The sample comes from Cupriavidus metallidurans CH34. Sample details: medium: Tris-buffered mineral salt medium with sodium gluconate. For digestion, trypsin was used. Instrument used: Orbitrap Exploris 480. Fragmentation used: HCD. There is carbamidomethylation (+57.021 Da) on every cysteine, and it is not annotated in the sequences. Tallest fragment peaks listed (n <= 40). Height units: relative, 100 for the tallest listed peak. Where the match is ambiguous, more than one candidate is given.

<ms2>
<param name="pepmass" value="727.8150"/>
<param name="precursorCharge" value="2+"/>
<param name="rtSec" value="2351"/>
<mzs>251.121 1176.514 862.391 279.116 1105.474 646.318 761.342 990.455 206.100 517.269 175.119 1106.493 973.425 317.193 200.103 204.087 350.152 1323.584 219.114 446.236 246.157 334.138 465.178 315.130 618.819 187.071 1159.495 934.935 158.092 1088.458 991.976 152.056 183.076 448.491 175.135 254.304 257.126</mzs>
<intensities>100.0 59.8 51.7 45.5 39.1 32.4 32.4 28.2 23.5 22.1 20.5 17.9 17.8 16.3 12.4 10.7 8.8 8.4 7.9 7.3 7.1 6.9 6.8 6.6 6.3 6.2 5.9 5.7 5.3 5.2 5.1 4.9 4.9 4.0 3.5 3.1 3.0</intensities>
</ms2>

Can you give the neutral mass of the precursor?
1453.615 Da, which is the difference m/z − 1.00728 multiplied by 2.

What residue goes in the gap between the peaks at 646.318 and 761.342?
The observed gap, 115.024, agrees with the residue mass of aspartate (D), 115.027.

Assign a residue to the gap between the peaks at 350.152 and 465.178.
The spacing comes out at 115.026. That corresponds to aspartate (D), residue mass 115.027.

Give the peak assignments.
158.09: y_1-NH3
175.12: y_1
187.07: int AD
219.11: int FA
246.16: y_2
251.12: a_2
279.12: b_2
315.13: int ADQ
317.19: y_3
334.14: int FAD
350.15: b_3
446.24: y_4
465.18: b_4
517.27: y_5
646.32: y_6
761.34: y_7
862.39: y_8
973.43: y_9-NH3
990.46: y_9
1088.46: y_10-NH3
1105.47: y_10
1159.50: y_11-NH3
1176.51: y_11
1323.58: y_12

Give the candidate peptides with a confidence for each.
MFADQTDEAEAAR
Confidence: 0.99

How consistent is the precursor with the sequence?
Referenced to the computed m/z of 727.8145, the error is +0.7 ppm.